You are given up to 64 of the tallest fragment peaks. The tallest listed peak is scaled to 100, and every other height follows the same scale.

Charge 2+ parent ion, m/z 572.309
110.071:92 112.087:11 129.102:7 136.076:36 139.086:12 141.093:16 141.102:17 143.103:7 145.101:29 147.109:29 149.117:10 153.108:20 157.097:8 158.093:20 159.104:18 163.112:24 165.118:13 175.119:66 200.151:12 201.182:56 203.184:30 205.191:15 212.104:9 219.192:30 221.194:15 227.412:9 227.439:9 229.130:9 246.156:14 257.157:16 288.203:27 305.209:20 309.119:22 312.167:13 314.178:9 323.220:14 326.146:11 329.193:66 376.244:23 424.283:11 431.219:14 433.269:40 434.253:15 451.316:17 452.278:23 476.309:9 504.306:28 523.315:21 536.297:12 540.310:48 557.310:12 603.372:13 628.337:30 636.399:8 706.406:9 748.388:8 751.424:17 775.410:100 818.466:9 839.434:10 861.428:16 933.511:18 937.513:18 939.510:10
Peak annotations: 175.119: y1; 246.156: y2; 452.278: b1; 523.315: b2; 636.399: b3; 751.424: b4; 158.093: y1-NH3; 229.130: y2-NH3; 329.193: y3-CH4SO; 628.337: y6-CH4SO; 424.283: a1; 540.310: parent-CH4SO^2; 112.087: immonium R-NH3; 305.209: tag ion
Best candidate: [iTRAQ8plex]-FALDM[Oxidation]AR (confidence 90%)
Elemental formula: C43[13C]7H82N13[15N]O14S
Calculated monoisotopic mass: 1142.6061 Da
Share of listed intensity explained: 26%
Bond coverage: 6 of 6
Source protein: Scaffold protein ILK (ILK, A0A8C2RIQ7)
Precursor neutral mass: 1142.603 Da

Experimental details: Species of origin: Capra hircus. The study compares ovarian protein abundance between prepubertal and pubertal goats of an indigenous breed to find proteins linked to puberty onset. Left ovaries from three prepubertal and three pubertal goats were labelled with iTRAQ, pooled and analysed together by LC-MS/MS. Sample details: strain: Anhui white goat; material: ovary; itraq mix: prepubertal and pubertal ovaries. The protease here was trypsin. The measurements were made on Q Exactive HF.